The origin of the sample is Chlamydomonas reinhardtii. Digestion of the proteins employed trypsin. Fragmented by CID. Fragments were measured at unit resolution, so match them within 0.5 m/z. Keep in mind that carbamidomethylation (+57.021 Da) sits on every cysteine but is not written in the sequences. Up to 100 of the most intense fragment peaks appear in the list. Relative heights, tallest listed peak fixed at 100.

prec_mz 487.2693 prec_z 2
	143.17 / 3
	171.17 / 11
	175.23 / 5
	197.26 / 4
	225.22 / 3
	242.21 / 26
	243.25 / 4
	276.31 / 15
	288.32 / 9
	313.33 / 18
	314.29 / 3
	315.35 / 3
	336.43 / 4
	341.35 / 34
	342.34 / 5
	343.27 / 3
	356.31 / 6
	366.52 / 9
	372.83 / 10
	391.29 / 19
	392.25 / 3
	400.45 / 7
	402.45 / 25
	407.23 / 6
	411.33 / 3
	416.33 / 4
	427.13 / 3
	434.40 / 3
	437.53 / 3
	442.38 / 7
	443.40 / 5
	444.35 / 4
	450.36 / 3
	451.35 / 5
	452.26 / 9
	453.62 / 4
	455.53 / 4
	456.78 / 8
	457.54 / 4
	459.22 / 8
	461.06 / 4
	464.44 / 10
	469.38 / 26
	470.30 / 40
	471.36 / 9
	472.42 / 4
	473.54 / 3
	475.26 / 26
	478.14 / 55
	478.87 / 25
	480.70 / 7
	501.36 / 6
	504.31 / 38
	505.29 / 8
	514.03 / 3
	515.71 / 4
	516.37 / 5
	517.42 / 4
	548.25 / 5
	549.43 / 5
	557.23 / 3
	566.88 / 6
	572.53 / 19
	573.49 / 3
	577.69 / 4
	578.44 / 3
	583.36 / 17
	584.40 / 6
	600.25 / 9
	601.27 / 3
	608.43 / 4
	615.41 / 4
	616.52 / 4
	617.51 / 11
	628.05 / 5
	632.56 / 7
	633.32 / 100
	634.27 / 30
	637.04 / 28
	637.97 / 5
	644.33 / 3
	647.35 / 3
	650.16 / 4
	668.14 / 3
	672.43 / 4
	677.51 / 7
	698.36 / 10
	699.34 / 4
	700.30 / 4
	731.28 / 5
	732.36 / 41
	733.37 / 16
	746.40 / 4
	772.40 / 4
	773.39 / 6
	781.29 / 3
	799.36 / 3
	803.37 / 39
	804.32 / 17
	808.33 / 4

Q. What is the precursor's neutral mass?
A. First m/z − 1.00728, then × 2: 972.524 Da.

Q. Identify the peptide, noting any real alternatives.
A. GLAVEIDTR, probability 99%

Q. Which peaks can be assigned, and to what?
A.
| m/z | ion |
|---|---|
| 143.17 | a2 |
| 171.17 | b2 |
| 175.23 | y1 |
| 242.21 | b3 |
| 276.31 | y2 |
| 341.35 | b4 |
| 391.29 | y3 |
| 392.25 | y3 isotope |
| 402.45 | y7^2 |
| 452.26 | b5-H2O |
| 470.30 | b5 |
| 471.36 | b5 isotope |
| 478.14 | precursor-H2O^2 |
| 504.31 | y4 |
| 505.29 | y4 isotope |
| 583.36 | b6 |
| 584.40 | b6 isotope |
| 633.32 | y5 |
| 634.27 | y5 isotope |
| 698.36 | b7 |
| 699.34 | b7 isotope |
| 732.36 | y6 |
| 733.37 | y6 isotope |
| 799.36 | b8 |
| 803.37 | y7 |
| 804.32 | y7 isotope |

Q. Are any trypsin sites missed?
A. No missed cleavages.

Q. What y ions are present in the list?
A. y1, y2, y3, y4, y5, y6 and y7.

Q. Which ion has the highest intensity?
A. Identity of m/z 633.32: y5 - the last 5 residues (EIDTR), charge 1+.

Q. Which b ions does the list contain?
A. b2, b3, b4, b5, b6, b7 and b8.